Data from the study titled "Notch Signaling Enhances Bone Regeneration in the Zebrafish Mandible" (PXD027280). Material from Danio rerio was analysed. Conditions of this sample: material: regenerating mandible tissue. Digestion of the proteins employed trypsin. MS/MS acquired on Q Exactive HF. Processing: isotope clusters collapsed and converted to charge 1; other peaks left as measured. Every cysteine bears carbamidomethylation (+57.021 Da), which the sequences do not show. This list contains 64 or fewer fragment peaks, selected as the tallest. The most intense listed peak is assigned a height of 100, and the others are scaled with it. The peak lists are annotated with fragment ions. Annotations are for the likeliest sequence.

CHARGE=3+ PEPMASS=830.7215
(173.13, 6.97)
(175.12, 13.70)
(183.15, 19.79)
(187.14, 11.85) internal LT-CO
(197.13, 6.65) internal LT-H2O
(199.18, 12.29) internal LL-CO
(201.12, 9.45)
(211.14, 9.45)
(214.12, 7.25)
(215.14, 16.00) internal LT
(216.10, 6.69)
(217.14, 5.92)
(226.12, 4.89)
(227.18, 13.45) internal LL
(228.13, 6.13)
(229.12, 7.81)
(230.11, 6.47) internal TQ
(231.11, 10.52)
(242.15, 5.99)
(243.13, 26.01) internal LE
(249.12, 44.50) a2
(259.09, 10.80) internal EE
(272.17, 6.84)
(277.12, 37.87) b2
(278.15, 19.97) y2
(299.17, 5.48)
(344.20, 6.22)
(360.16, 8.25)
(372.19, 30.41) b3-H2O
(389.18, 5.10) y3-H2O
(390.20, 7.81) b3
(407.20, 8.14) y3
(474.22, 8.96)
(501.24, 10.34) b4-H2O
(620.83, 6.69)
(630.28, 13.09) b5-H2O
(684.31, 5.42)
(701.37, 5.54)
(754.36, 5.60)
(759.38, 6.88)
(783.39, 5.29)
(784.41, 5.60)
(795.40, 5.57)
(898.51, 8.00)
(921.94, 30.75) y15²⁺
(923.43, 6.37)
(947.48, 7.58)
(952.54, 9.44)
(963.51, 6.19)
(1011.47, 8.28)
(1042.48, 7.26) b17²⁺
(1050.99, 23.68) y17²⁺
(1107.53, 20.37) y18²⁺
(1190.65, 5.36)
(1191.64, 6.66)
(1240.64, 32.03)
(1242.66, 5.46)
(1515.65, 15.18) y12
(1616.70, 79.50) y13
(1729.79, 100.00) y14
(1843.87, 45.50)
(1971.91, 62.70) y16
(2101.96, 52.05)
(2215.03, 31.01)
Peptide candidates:
  EFLEELLTTQCDRFTAEEMK (confidence 90%)
Modifications: only the fixed ones
Theoretical neutral mass: 2489.1454 Da
Share of listed intensity explained: 60%
Bonds covered: 9 of 19
Residues whose order the peaks leave open: E1-F2, T9-E17, M19-K20